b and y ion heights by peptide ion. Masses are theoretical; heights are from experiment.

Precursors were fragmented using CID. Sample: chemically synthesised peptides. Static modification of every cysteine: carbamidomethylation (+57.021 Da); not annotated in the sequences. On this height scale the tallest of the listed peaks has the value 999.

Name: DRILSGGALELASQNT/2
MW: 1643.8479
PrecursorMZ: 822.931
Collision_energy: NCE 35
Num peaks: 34
234.108 17 y_2
272.135 38 b_2
362.167 48 y_3
385.219 50 b_3
442.253 7 b_9++
449.199 187 y_4
498.303 319 b_4
506.775 11 b_10++
520.236 126 y_5
563.317 24 b_11++
585.336 178 b_5
598.835 75 b_12++
633.320 350 y_6
642.351 100 b_13++
642.357 100 b_6
699.378 83 b_7
706.381 181 b_14++
762.363 254 y_7
763.402 660 b_15++
765.418 32 y_15++
770.416 203 b_8
875.447 122 y_8
883.500 434 b_9
946.484 24 y_9
1003.505 30 y_10
1012.542 664 b_10
1060.527 122 y_11
1125.626 724 b_11
1147.559 256 y_12
1196.663 999 b_12
1260.643 52 y_13
1283.695 182 b_13
1373.727 41 y_14
1411.754 271 b_14

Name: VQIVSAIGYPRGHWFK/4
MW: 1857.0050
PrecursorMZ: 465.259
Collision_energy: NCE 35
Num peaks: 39
147.113 11 y_1
206.445 6 y_4+++
225.452 3 y_5+++
228.134 124 b_2
277.486 4 y_6+++
294.181 11 y_2
309.163 7 y_4++
309.836 11 y_7+++
337.674 4 y_5++
341.218 55 b_3
364.191 26 y_8+++
383.198 109 y_9+++
415.725 13 y_6++
420.893 386 y_10+++
440.287 65 b_4
444.572 98 y_11+++
460.258 3 b_13+++
473.582 22 y_12+++
480.261 21 y_3
506.605 142 y_13+++
527.319 40 b_5
544.300 444 y_14+++
545.783 212 y_8++
571.307 24 b_15+++
574.293 999 y_9++
586.986 51 y_15+++
598.356 382 b_6
617.319 15 y_4
621.354 6 b_12++
630.835 178 y_10++
666.354 118 y_11++
674.341 7 y_5
709.870 458 y_12++
759.404 34 y_13++
768.461 33 b_8
830.442 1 y_6
927.495 1 y_7
931.525 1 b_9
1090.558 1 y_8

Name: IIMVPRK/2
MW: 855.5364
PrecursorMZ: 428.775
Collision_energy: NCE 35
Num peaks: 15
147.113 4 y_1
227.175 236 b_2
250.171 1 y_4++
303.214 4 y_2
315.691 112 y_5++
355.723 3 b_6++
358.216 73 b_3
372.233 153 y_6++
400.267 201 y_3
457.284 22 b_4
499.335 161 y_4
554.337 1 b_5
630.376 999 y_5
710.438 10 b_6
743.460 22 y_6

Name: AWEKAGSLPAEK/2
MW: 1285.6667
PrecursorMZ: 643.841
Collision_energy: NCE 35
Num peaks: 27
258.124 514 b_2
276.155 100 y_2
322.684 11 y_6++
347.193 55 y_3
351.195 12 y_7++
365.680 39 b_7++
386.714 40 y_8++
387.166 190 b_3
422.222 18 b_8++
444.245 746 y_4
450.761 115 y_9++
506.267 334 b_10++
515.261 648 b_4
515.282 648 y_10++
557.329 171 y_5
570.788 193 b_11++
586.298 430 b_5
608.322 315 y_11++
701.383 999 y_7
730.352 92 b_7
772.420 983 y_8
843.436 383 b_8
900.515 545 y_9
1011.526 198 b_10
1029.557 416 y_10
1140.568 302 b_11
1215.637 18 y_11

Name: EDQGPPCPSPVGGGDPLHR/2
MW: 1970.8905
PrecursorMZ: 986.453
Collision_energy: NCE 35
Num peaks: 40
312.178 23 y_2
373.135 18 b_3
425.262 10 y_3
430.157 9 b_4
454.241 29 y_9++
502.767 23 y_10++
522.315 800 y_4
527.210 14 b_5
546.283 3 y_11++
624.262 11 b_6
637.342 41 y_5
694.363 44 y_6
723.351 46 y_14++
751.385 61 y_7
771.878 556 y_15++
784.293 87 b_7
800.388 221 y_16++
808.406 248 y_8
864.418 222 y_17++
881.346 34 b_8
899.397 47 b_18++
907.474 41 y_9
921.931 37 y_18++
968.378 999 b_9
1004.527 206 y_10
1065.431 5 b_10
1091.559 32 y_11
1164.499 60 b_11
1188.612 455 y_12
1221.521 29 b_12
1278.542 20 b_13
1335.563 23 b_14
1348.643 46 y_13
1445.695 75 y_14
1450.590 194 b_15
1542.748 36 y_15
1547.643 6 b_16
1599.770 17 y_16
1660.727 16 b_17
1797.786 63 b_18